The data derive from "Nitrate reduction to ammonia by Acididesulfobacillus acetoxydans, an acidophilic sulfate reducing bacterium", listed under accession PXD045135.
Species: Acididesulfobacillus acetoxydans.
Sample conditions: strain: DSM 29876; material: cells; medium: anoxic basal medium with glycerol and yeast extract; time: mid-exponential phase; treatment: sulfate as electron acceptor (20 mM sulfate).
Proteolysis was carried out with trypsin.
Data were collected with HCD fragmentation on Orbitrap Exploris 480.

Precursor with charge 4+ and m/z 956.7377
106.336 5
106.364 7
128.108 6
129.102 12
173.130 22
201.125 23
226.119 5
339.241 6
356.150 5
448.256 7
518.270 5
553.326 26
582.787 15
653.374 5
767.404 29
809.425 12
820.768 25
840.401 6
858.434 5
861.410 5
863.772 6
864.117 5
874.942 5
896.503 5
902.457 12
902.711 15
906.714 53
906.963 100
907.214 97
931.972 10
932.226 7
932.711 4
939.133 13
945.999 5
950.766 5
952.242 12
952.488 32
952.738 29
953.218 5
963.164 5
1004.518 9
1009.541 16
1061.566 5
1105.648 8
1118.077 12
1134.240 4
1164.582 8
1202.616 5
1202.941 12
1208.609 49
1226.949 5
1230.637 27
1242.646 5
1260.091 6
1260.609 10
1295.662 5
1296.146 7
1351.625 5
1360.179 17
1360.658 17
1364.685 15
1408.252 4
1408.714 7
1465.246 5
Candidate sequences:
1. VTPQVREQAPEEPQNLSTNRDEAEPLKPVHTGEK - 90%
Mods: none | Molecular formula: C162H263N49O58 | Theoretical neutral mass: 3822.9137 Da | Mass error: +2.1 ppm | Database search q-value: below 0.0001 | Protein's organism: Acididesulfobacillus acetoxydans
Annotation:
y1-H2O+ 129.102
a2+ 173.130
b2+ 201.125
int. PLK 339.241
int. PEE 356.150
y8++ 448.256
y10++ 553.326
y12++ 653.374
y7+ 767.404
y22+++ 820.768
b22+++ 840.401
y23+++ 863.772
y32++++ 906.714
y32++++ isotope 906.963
y32++++ 2nd isotope 907.214
y33++++ 931.972
y33++++ isotope 932.226
y25+++ 939.133
precursor-H2O++++ 952.242
b17++ 952.488
y18++ 1004.518
b9+ 1009.541
y10+ 1105.648
y20++ 1118.077
b31+++ 1164.582
y32+++ 1208.609
y22++ 1230.637
b22++ 1260.091
b24-NH3++ 1351.625
b12+ 1364.685
b26++ 1465.246